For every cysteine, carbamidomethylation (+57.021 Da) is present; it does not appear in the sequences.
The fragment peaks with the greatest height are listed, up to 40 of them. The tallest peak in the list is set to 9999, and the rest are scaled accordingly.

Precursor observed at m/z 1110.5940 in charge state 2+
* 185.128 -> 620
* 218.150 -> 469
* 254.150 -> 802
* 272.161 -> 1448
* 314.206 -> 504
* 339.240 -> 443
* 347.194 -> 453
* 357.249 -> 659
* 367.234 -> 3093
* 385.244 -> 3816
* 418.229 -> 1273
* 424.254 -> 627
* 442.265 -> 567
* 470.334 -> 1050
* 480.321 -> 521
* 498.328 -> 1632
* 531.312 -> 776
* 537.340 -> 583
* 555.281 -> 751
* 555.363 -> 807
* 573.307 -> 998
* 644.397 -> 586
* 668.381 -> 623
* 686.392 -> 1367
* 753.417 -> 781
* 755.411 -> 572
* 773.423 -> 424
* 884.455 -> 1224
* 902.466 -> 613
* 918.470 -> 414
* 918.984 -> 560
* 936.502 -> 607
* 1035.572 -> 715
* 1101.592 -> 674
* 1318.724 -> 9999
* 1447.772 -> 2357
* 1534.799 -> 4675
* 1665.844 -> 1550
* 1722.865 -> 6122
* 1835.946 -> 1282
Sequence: AISLLGMSEPSVVEYLIAEAK
Estimated confidence: very strong, 99%
Lower-ranked matches: nothing close
Modifications: none
Precursor mass error: -1.1 ppm
Share of listed intensity explained: 90%
Bond coverage: 15 of 20
Organism: Schizosaccharomyces pombe
Residues the ladder does not order: A1-I2, P10-V12, E14-Y15, A20-K21
Peak assignments: 185.128 b2, 218.150 y2, 254.150 b3-H2O, 272.161 b3, 314.206 internal ISL, 347.194 y3, 357.249 a4, 367.234 b4-H2O, 385.244 b4, 418.229 y4, 470.334 a5, 480.321 b5-H2O, 498.328 b5, 531.312 y5, 537.340 b6-H2O, 644.397 y6, 668.381 b7-H2O, 686.392 b7, 755.411 b8-H2O, 773.423 b8, 884.455 b9-H2O, 902.466 b9, 918.470 y17^2+, 936.502 y8, 1035.572 y9, 1101.592 parent-H2O^2+, 1318.724 y12, 1447.772 y13, 1534.799 y14, 1665.844 y15, 1722.865 y16, 1835.946 y17

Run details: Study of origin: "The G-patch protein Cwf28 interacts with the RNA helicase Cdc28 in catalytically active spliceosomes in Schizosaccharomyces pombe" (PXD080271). This one is from Schizosaccharomyces pombe. The sample: strain: h- cwf28-TAP::KanMX4; genotype: Cwf28 C-terminally TAP-tagged; material: tandem affinity purification eluate from cells; treatment: bait: Cwf28-TAP; medium: YE + 5S, 32 °C; extract: tandem affinity purification, tryptic digest. Protease: trypsin. Measured on LTQ Orbitrap Elite (HCD).